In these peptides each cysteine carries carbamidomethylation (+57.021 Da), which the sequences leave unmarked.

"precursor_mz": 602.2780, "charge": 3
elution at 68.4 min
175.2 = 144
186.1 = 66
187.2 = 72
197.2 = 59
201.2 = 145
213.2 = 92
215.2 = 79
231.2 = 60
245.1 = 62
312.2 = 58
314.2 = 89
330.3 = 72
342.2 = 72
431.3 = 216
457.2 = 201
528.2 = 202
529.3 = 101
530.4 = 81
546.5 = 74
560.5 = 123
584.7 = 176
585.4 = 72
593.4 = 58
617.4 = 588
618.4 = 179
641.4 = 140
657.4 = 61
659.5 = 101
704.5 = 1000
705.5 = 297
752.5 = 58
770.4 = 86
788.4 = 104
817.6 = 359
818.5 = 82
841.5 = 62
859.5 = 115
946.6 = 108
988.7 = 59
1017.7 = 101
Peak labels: y1 (175.2) | y4 (431.3) | y5 (560.5) | y6 (617.4) | y7 (704.5) | y8 (817.6) | y9 (946.6) | y10 (1017.7) | b2 (231.2) | b5 (546.5) | b6 (659.5) | b6 2+ (330.3) | b7 (788.4) | b8 (859.5) | b9 (988.7) | b2-H2O (213.2) | b3-H2O (342.2) | b4-H2O (457.2) | b5-H2O (528.2) | b6-H2O (641.4) | b7-H2O (770.4) | b8-H2O (841.5) | y6 iso1 (618.4) | y7 iso1 (705.5) | y8 iso1 (818.5)
Top hit: ETEDALEAEISGENAAR (confident)
Molecular formula: C72H117N21O33 | Share of listed intensity explained: 79% | Bond coverage: 11 of 16 | Taxon: Deinococcus radiodurans | Measured neutral mass: 1803.812 Da | Order taken from the database: E1-T2, E3-A5, N14-A16

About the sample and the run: Digestion of the proteins employed trypsin. Fragmentation | HCD. Fragments were measured at unit resolution, so match them within 0.5 m/z.